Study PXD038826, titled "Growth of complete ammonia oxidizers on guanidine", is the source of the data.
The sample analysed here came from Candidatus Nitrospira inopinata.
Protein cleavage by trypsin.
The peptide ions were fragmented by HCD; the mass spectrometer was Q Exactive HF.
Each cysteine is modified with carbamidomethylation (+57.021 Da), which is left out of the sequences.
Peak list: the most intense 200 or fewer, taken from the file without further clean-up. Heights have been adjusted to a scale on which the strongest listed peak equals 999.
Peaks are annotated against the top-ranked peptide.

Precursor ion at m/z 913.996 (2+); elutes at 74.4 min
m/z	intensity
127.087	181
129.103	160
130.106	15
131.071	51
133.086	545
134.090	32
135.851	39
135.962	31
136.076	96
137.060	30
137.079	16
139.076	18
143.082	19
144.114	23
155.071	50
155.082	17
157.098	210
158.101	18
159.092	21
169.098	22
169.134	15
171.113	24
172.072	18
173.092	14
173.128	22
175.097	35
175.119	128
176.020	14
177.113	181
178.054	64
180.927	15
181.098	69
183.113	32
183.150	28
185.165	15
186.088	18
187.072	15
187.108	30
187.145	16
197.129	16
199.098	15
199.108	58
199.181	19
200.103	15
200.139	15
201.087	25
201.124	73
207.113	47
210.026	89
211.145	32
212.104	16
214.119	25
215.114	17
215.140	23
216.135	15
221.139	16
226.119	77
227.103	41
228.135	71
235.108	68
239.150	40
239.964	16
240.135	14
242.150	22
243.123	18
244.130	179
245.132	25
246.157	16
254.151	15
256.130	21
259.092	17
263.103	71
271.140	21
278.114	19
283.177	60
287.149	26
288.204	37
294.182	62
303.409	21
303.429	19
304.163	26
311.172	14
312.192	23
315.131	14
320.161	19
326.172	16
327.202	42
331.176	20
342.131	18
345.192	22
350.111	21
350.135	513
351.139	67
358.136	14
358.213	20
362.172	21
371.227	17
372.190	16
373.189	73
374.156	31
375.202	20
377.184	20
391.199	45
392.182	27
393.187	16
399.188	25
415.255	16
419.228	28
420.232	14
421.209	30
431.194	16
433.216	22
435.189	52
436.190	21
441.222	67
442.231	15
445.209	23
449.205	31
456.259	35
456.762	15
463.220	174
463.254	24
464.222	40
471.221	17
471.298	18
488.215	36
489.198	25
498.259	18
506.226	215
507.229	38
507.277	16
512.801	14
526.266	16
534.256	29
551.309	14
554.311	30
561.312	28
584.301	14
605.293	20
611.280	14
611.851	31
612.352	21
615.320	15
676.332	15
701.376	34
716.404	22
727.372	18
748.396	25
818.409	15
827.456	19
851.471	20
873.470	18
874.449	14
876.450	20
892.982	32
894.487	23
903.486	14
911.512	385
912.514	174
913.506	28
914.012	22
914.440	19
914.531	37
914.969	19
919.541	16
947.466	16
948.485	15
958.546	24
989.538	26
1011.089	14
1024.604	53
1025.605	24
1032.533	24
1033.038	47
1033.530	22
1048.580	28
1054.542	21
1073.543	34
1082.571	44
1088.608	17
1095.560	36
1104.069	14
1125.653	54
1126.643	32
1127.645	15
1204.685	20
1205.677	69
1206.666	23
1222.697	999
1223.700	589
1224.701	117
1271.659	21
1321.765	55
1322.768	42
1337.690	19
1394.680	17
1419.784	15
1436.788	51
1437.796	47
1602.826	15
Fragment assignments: y1 +R at 175.119, y2 +E at 304.163, y3 +H at 441.222, y4 +I at 554.311, y5 +F at 701.376, y7 +PL at 911.512, y7(2+) at 456.259, y8 +L at 1024.604, y8(2+) at 512.801, y9 +T at 1125.653, y10 +P at 1222.697, y10(2+) at 611.851, y11 +V at 1321.765, y12 +D at 1436.788, b1 +(+43.01)-L at 157.098, b2 +S at 244.130, b3 +F at 391.199, b4 +D at 506.226, b5 +V at 605.293, y7-NH3 at 894.487, y10-H2O at 1204.685, y10-NH3 at 1205.677, b2-H2O at 226.119, b3-H2O at 373.189, b4-H2O at 488.215, a1 at 129.103, a2 at 216.135, int VP-CO at 169.134, int PT-CO at 171.113, int PT-H2O at 181.098, int LP-CO at 183.150, int TL-CO at 187.145, int VP at 197.129, int PT at 199.108, int SF-CO at 207.113, int LP at 211.145, int TL at 215.140, int SF at 235.108, int FD at 263.103, int PTL-H2O at 294.182, int PTL at 312.192, int SFD at 350.135, int PLF at 358.213, int FDV at 362.172, int SFDV at 449.205, int LPLF at 471.298, a1 isotope at 130.106, b1 isotope at 158.101, b2 isotope at 245.132, int SFD isotope at 351.139, y7(2+) isotope at 456.762, b4 isotope at 507.229, y10(2+) isotope at 612.352, y7 isotope at 912.514, y8 isotope at 1025.605, y10 isotope at 1223.700, y10 2nd isotope at 1224.701, y11 isotope at 1322.768, y12 isotope at 1437.796
Rank 1: (+43.01)-LSFDVPTLPLFIHER
Reliability: 0.85
Other possibilities: none found
Chemical formula: C86H131N21O23
Monoisotopic mass: 1825.9727 Da
Share of listed intensity explained: 55%
Bond coverage: 13 of 14
From protein: site-specific DNA-methyltransferase (adenine-specific) (NITINOP_3313, A0A0S4KY38)
Protein's organism: Candidatus Nitrospira
Neutral mass: 1825.977 Da
Residues the ladder does not order: P9-L10